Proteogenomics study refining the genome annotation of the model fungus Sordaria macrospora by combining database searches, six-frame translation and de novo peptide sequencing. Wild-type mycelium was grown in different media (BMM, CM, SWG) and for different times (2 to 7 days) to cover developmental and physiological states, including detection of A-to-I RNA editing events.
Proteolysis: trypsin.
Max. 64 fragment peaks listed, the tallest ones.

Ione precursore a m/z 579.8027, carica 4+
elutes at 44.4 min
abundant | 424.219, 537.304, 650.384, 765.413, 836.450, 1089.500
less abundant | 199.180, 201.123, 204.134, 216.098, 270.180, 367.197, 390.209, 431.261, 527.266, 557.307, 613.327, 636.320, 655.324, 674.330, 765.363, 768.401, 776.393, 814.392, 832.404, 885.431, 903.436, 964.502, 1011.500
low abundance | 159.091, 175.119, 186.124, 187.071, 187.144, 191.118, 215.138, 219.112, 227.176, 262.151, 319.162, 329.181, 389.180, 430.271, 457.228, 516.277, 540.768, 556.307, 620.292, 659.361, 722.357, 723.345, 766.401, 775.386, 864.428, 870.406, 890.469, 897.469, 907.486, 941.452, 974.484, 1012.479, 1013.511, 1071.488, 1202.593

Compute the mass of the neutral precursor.
It comes to 2315.182 Da, via (m/z − 1.00728) × 4.

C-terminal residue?
R = arginine.

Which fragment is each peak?
175.119 y1; 219.112 y5^3; 262.151 y2; 319.162 y5-H2O^2; 390.209 y3; 527.266 y4; 636.320 b5; 655.324 y5; 765.363 b6; 768.401 y6; 864.428 b7; 1011.500 y8

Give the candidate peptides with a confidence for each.
* LNRDHEVSQLLDQIQHQSR: 0.99
Probable second peptide in the scan: SKTIEDTGAADILGYGK, charge 3, m/z 580.30; its peaks: 204.134 y2; 367.197 y3; 424.219 y4; 537.304 y5; 650.384 y6; 674.330 b6; 765.413 y7; 775.386 b7; 832.404 b8; 836.450 y8; 903.436 b9; 907.486 y9; 964.502 y10; 1089.500 b11; 1202.593 b12